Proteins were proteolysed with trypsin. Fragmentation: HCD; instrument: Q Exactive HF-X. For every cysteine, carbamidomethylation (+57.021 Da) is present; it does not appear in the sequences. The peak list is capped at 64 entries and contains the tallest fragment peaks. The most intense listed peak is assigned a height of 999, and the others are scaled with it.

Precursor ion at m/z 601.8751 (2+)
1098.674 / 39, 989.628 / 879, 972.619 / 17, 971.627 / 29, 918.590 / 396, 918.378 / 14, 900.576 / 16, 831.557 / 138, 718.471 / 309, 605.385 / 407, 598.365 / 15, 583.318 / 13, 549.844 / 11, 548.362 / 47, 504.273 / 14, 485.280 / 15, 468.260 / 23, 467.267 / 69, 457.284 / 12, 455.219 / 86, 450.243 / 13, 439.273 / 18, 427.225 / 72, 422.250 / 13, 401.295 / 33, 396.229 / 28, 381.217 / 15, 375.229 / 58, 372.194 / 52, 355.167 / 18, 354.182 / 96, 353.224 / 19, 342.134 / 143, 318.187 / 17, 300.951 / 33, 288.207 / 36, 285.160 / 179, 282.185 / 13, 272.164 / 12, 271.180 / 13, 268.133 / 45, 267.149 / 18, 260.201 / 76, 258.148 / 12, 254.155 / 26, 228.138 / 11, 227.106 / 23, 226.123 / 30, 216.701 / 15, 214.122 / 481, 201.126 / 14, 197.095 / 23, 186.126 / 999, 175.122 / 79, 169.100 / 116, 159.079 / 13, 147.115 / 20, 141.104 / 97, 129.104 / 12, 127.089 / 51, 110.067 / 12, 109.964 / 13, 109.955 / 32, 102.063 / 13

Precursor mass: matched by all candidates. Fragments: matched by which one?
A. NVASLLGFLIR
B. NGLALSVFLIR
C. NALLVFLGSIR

A; NVASLLGFLIR. b and y ions with a match: 14 for A, 6 for B and 3 for C.

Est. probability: 0.99
Assignments: y1 = 175.12, y2 = 288.21, y3 = 401.30, y4 = 548.36, y5 = 605.39, y6 = 718.47, y7 = 831.56, y8 = 918.59, y9 = 989.63, b2 = 214.12, b3 = 285.16, b4 = 372.19, b5 = 485.28, b6 = 598.37, y2-NH3 = 271.18, y8-H2O = 900.58, b2-NH3 = 197.10, b3-H2O = 267.15, b3-NH3 = 268.13, b4-H2O = 354.18, b4-NH3 = 355.17, b5-H2O = 467.27, a2 = 186.13, a5 = 457.28, int AS = 159.08, int SL = 201.13, int ASL-H2O = 254.16, int VAS = 258.15, int ASL = 272.16, int LGF = 318.19